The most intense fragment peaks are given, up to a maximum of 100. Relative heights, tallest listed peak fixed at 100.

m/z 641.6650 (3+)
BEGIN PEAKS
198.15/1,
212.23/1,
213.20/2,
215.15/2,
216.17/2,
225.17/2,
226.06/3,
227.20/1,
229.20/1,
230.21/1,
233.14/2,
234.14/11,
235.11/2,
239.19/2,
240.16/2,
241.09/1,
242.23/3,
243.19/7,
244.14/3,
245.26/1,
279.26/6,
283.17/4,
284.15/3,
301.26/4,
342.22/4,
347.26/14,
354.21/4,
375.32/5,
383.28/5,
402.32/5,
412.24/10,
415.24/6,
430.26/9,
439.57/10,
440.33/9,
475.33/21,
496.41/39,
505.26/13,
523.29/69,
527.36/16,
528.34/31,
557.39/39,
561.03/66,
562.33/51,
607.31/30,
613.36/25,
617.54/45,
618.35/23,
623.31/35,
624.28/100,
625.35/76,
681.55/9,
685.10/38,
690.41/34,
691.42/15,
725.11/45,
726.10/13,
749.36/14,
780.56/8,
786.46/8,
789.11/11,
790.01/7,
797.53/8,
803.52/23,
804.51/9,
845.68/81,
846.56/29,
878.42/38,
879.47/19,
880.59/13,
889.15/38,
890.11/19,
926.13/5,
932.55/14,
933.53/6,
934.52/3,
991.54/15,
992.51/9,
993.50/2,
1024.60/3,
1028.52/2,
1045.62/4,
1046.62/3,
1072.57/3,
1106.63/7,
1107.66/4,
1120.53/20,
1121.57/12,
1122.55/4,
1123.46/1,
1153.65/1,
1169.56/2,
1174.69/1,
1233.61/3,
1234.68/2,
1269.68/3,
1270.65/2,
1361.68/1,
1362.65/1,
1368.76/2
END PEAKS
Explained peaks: 234.14 = y2, 354.21 = y6 2+, 1120.53 = y9, 803.52 = b6, 527.36 = b8 2+, 845.68 = b13 2+, 889.15 = b14 2+, 216.17 = y2-H2O, 561.03 = y9 2+ or b4, 804.51 = b6 isotope, 1121.57 = y9 isotope
Proposed peptide: YYSFLEHLYFRLGSK
Est. probability: 95%
Also possible: none in contention
Modified residues: none | Chemical formula: C94H131N21O23 | Calculated monoisotopic mass: 1921.9727 Da | Matched intensity: 20% | Backbone bonds with an ion: 5 of 14 | Species: Saccharomyces cerevisiae | Neutral mass: 1921.973 Da | Residues whose order the peaks leave open: Y1-E6, H7-L8, F10-G13

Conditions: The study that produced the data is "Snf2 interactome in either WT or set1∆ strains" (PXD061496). organism=Saccharomyces cerevisiae. Snf2-GFP nanobody pull-downs; proteins stacked in NuPAGE gel, in-gel trypsin digestion. Conditions of this sample: material: Snf2-GFP affinity purification; extract: GFP nanobody pull-down, in-gel trypsin digest. Proteolysis was carried out with trypsin. For these measurements the instrument was Orbitrap Fusion. The fragment scans are low resolution (about ±0.5 m/z).